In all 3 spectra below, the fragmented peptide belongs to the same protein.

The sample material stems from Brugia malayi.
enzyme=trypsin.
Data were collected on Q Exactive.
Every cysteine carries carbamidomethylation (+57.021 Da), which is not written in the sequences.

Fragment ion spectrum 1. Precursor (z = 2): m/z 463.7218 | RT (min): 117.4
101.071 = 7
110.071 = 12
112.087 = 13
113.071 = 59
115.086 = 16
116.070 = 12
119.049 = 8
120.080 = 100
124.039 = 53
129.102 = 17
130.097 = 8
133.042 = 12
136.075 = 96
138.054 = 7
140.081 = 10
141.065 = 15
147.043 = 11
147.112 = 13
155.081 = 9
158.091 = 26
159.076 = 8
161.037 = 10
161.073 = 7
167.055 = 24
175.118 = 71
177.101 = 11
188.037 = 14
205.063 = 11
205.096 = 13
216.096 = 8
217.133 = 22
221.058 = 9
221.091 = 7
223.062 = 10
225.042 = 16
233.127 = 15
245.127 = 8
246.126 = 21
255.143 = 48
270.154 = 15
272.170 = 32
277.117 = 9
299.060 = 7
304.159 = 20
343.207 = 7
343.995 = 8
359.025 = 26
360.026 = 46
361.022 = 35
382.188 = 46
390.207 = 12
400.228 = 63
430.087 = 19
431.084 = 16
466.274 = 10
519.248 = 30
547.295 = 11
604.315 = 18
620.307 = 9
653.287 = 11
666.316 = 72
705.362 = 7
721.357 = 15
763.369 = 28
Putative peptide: YPFENTR, probability 98%
Marked peaks:
112.09,imm. R-NH3
120.08,imm. F
136.08,imm. Y
158.09,y1-NH3
175.12,y1
233.13,a2
382.19,y6²⁺
390.21,y3
519.25,y4
666.32,y5
763.37,y6

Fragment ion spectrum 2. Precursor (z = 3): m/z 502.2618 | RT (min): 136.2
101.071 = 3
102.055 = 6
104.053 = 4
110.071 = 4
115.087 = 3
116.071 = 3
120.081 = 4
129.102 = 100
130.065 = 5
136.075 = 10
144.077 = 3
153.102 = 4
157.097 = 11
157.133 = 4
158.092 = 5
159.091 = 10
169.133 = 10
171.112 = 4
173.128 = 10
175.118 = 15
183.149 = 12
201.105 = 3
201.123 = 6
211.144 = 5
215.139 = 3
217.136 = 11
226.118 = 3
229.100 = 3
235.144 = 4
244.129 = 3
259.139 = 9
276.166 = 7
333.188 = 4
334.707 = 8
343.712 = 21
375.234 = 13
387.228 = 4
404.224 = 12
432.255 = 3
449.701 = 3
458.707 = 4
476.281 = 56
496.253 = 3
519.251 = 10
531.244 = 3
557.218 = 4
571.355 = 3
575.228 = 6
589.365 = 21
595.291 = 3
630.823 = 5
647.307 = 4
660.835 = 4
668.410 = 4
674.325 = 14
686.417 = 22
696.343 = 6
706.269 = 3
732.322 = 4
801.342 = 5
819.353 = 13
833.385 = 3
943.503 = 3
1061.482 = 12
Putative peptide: IMKDDESPLTVTR, probability 99%
Marked peaks:
102.06,imm. E
104.05,imm. M
158.09,y1-NH3
173.13,internal-TV-CO
175.12,y1
183.15,internal-PL-CO
201.12,internal-TV
211.14,internal-PL
215.14,internal-LT
217.14,a2
259.14,y2-NH3
276.17,y2
334.71,y6-H2O²⁺
343.71,y6²⁺
375.23,y3
387.23,y7²⁺
449.70,b8-H2O²⁺
458.71,b8²⁺
476.28,y4
496.25,prec-H2O³⁺
571.36,y5-H2O
589.37,y5
630.82,y11²⁺
668.41,y6-H2O
686.42,y6
696.34,y12²⁺
732.32,b6
801.34,b7-H2O
819.35,b7
Probably mixed in: GVSAKPMWQDAGTR (3+), giving b2 157.10, b3 244.13, y3 333.19, y4 404.22, y5 519.25, y6 647.31, y7 833.39, y9 1061.48

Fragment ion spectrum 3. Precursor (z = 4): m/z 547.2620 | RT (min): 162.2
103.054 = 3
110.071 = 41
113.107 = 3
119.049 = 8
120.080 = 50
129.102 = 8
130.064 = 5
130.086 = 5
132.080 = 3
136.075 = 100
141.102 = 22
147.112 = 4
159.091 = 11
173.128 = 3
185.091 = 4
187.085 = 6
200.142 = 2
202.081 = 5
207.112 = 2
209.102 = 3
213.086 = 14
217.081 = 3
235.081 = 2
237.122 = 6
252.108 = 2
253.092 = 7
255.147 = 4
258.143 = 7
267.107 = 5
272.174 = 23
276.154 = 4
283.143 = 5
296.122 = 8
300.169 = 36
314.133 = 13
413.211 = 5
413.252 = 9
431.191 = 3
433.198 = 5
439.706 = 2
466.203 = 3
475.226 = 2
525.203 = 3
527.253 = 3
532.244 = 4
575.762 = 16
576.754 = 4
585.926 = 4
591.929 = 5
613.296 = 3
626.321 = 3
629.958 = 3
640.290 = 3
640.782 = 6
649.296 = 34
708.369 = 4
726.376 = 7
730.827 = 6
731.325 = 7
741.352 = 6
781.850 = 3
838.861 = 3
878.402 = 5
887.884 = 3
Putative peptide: IWIPDTYFSNAHDVNHEK, probability 99%
Marked peaks:
110.07,imm. H
120.08,imm. F
129.10,y1-H2O
130.09,y1-NH3
136.08,imm. Y
147.11,y1
159.09,imm. W
185.09,internal-PD-CO
202.08,internal-SN
207.11,y3²⁺
209.10,internal-AH
213.09,internal-PD
217.08,internal-DT
252.11,internal-NH
253.09,internal-HD
258.14,y2-H2O
267.11,internal-HE
272.17,a2
276.15,y2
296.12,internal-PDT-H2O
300.17,b2
314.13,internal-PDT
413.21,y3
413.25,b3
431.19,y7-NH3²⁺
433.20,y11³⁺
439.71,y7²⁺
466.20,internal-HDVN
475.23,y8²⁺
527.25,y4
532.24,y9²⁺
575.76,y10²⁺
591.93,y15³⁺
626.32,y5
640.29,y11-H2O²⁺
640.78,y11-NH3²⁺
649.30,y11²⁺
708.37,b6-H2O
726.38,b6
730.83,y12²⁺
731.33,y12²⁺ M+1
741.35,y6
838.86,y14²⁺
878.40,y7

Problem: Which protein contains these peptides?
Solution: BMA-LGC-34, isoform a (Bma-lgc-34, A0A1P6C6I1).

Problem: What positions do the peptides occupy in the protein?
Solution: IWIPDTYFSNAHDVNHEK (123-140), YPFENTR (170-176), IMKDDESPLTVTR (349-361).

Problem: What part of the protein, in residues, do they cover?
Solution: Of 406 residues, they cover 38 (9%).